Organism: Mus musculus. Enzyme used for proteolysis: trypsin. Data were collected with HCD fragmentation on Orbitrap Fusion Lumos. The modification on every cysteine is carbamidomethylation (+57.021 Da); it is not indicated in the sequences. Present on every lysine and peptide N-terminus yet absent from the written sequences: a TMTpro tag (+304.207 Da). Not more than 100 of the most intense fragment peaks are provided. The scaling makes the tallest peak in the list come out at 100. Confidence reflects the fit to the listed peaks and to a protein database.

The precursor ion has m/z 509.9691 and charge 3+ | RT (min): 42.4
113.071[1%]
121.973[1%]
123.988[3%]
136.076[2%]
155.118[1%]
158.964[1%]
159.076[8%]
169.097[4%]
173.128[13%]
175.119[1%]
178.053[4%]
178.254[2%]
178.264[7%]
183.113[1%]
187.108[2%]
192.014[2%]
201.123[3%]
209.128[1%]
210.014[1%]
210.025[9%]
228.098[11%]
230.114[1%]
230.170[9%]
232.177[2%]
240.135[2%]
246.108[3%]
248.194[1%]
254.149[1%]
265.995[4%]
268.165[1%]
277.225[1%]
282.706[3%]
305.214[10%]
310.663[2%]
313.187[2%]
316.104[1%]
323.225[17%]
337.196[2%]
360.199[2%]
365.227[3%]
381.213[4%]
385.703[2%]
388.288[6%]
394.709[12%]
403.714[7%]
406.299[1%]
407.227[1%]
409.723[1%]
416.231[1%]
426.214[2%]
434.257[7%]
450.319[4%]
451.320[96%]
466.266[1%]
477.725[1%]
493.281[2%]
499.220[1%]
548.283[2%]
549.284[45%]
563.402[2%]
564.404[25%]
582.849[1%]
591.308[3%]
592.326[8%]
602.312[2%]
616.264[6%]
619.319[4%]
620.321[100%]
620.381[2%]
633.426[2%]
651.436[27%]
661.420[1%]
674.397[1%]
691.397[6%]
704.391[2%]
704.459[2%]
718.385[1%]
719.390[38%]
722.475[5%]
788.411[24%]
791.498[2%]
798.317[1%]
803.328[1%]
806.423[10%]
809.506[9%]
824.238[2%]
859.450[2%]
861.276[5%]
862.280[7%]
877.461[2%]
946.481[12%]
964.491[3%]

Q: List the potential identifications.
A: EDAVSASLK
Confidence: 0.99

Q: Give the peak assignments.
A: 451.320 (y1), 564.404 (y2), 282.706 (y2^2+), 651.436 (y3), 722.475 (y4), 809.506 (y5), 434.257 (b1), 549.284 (b2), 620.321 (b3), 719.390 (b4), 806.423 (b5), 877.461 (b6), 964.491 (b7), 633.426 (y3-H2O), 704.459 (y4-H2O), 791.498 (y5-H2O), 602.312 (b3-H2O), 788.411 (b5-H2O), 859.450 (b6-H2O), 946.481 (b7-H2O), 592.326 (a3), 691.397 (a4), 159.076 (internal-SA), 169.097 (internal-VS-H2O), 173.128 (internal-SL-CO), 183.113 (internal-SL-H2O), 187.108 (internal-VS), 201.123 (internal-SL), 228.098 (internal-SAS-H2O), 246.108 (internal-SAS), 305.214 (tag ion)